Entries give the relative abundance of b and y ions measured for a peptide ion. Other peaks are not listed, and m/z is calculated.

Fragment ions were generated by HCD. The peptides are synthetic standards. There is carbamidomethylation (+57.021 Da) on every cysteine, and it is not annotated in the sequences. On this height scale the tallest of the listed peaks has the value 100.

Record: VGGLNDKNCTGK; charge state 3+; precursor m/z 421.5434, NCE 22
147.113 1 y1
157.097 3 b2
204.134 1 y2
214.119 1 b3
290.131 1 y5++
305.182 1 y3
327.203 1 b4
342.687 1 b7++
354.179 1 y6++
411.692 1 y7++
441.246 1 b5
465.213 1 y4
468.714 3 y8++
525.256 1 y9++
530.248 1 b10++
553.767 19 y10++
556.273 1 b6
579.255 1 y5
582.277 100 y11++
684.367 1 b7
707.350 1 y6
822.377 1 y7
936.420 1 y8

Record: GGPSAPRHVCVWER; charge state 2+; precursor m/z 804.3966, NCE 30
175.119 100 y1
212.103 6 b3
299.135 7 b4
304.162 6 y2
370.172 12 b5
490.241 13 y3
493.237 5 y7++
510.246 20 b10++
559.780 31 b11++
589.309 9 y4
619.814 26 y9++
623.326 21 b7
652.819 15 b12++
655.333 13 y10++
717.341 28 b13++
747.375 11 y12++
749.340 18 y5
760.385 13 b8
775.886 6 y13++
848.408 21 y6
859.453 16 b9
985.467 38 y7
1019.484 8 b10
1118.552 25 b11
1304.632 7 b12
1433.674 75 b13

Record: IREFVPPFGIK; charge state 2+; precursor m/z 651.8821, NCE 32
147.113 43 y1
260.197 14 y2
270.192 6 b2
317.218 25 y3
323.190 2 b5++
371.716 33 b6++
420.242 9 b7++
464.287 4 y4
493.777 5 b8++
522.287 17 b9++
546.303 11 b4
561.340 15 y5
578.829 2 b10++
595.340 3 y10++
645.372 100 b5
658.392 72 y6
742.425 8 b6
757.461 3 y7
839.477 1 b7
904.529 3 y8
986.546 18 b8
1033.572 8 y9
1043.567 71 b9
1156.651 24 b10

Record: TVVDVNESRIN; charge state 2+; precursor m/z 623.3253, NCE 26
133.061 8 y1
201.123 84 b2
246.145 5 y2
300.192 13 b3
366.685 1 y6++
402.246 5 y3
415.219 22 b4
416.220 8 y7++
473.733 1 y8++
489.278 22 y4
500.757 7 b9++
514.287 7 b5
523.267 20 y9++
572.801 1 y10++
618.321 17 y5
628.330 2 b6
732.363 68 y6
757.373 3 b7
831.432 29 y7
946.459 79 y8
1000.506 8 b9
1045.527 100 y9
1113.590 5 b10
1144.596 1 y10

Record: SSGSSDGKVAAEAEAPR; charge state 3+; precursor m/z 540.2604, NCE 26
175.071 27 b2
175.119 2 y1
232.093 2 b3
272.148 2 y5++
272.172 6 y2
319.125 5 b4
336.669 2 y6++
343.209 15 y3
372.188 5 y7++
403.188 1 b9++
406.157 1 b5
407.706 1 y8++
438.707 3 b10++
472.251 24 y4
474.225 4 b11++
521.184 3 b6
521.288 2 y10++
538.746 10 b12++
543.289 34 y5
549.799 11 y11++
574.265 5 b13++
607.312 13 y12++
638.786 2 b14++
650.828 30 y13++
672.331 16 y6
694.344 17 y14++
706.300 5 b8
722.855 100 y15++
743.368 13 y7
766.371 6 y16++
805.369 5 b9
814.405 10 y8
876.406 5 b10
913.474 6 y9
947.443 5 b11
1076.485 3 b12

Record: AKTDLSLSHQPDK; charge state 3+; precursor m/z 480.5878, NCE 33
147.113 99 y1
200.139 60 b2
312.659 21 y5++
359.193 100 y3
416.214 14 b4
456.233 26 y8++
512.775 35 y9++
570.288 26 y10++
620.812 96 y11++
624.310 31 y5
711.342 68 y6
824.426 35 y7
911.458 60 y8
1024.542 18 y9

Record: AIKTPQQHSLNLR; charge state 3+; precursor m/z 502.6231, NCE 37
175.119 47 y1
185.128 15 b2
288.203 7 y2
402.246 9 y3
515.330 7 y4
546.799 100 y9++
597.323 30 y10++
602.362 64 y5
661.370 24 y11++
739.421 72 y6
867.480 62 y7
995.538 25 y8
1092.591 26 y9

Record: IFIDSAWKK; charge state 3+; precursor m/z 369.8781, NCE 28
147.113 15 y1
261.160 20 b2
275.208 10 y2
310.182 10 y5++
367.695 10 y6++
424.237 22 y7++
461.287 11 y3
497.771 29 y8++
532.324 10 y4
619.356 28 y5
734.383 100 y6
847.467 15 y7

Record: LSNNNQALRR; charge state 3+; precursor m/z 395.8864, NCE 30
166.114 1 y2++
175.119 6 y1
201.123 3 b2
222.656 1 y3++
258.174 1 y4++
322.204 1 y5++
331.220 1 y2
379.225 3 y6++
436.246 7 y7++
444.304 1 y3
493.268 33 y8++
506.270 1 b9++
515.341 1 y4
536.784 100 y9++
543.252 1 b5
643.400 1 y5
757.443 1 y6

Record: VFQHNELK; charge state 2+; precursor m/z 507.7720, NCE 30
147.113 37 y1
247.144 31 b2
260.197 43 y2
320.674 4 y5++
375.203 7 b3
378.177 2 b6++
384.704 13 y6++
389.239 6 y3
458.238 100 y7++
503.282 29 y4
512.262 8 b4
626.305 6 b5
640.341 77 y5
755.347 42 b6
768.400 71 y6
868.431 18 b7
915.468 37 y7

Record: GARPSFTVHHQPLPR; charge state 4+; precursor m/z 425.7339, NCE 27
129.066 2 b2
175.119 14 y1
241.658 18 y4++
272.172 86 y2
285.167 15 b3
308.664 3 b6++
328.523 6 y8+++
359.188 11 b7++
362.205 8 y9+++
364.190 2 b10+++
374.217 21 y6++
385.256 7 y3
406.876 21 b11+++
411.228 2 y10+++
439.227 3 b12+++
442.746 73 y7++
469.252 59 b5
477.251 11 b9++
482.309 100 y4
492.280 37 y8++
524.623 11 y13+++
542.804 62 y9++
545.781 34 b10++
548.302 9 y14+++
609.810 64 b11++
616.320 45 b6
659.854 5 y11++
717.368 19 b7
747.426 33 y6
816.436 8 b8
884.485 4 y7
953.495 25 b9

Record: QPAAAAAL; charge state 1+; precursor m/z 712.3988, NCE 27
226.119 32 b2
439.230 51 b5
510.267 81 b6
581.304 100 b7

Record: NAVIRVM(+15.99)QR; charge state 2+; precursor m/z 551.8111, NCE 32
175.119 97 y1
186.087 100 b2
285.156 94 b3
303.178 18 y2
353.195 4 y5++
398.240 6 b4
409.737 4 y6++
450.213 9 y3
459.271 7 y7++
494.790 7 y8++
549.281 25 y4
554.341 18 b5
653.409 8 b6
705.382 4 y5
800.445 9 b7
818.466 7 y6
917.535 10 y7
928.503 20 b8